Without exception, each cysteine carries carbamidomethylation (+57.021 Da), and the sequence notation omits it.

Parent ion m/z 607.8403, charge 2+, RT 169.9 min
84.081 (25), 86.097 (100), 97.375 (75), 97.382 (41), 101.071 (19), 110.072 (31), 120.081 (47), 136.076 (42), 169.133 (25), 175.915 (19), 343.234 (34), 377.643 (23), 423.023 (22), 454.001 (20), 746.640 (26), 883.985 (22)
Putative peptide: LDDTARISPVK
Est. probability: 0.60
Neutral mass: 1213.666 Da
Ion assignments:
y(3)+	343.234
immonium K-NH3	84.081
immonium L/I	86.097

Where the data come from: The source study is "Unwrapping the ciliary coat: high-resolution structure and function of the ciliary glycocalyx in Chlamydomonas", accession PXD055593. The sample is from Chlamydomonas reinhardtii. The sample: strain: M32; genotype: wild type; material: isolated cilia. enzyme=trypsin. Data were collected with HCD fragmentation on Q Exactive HF.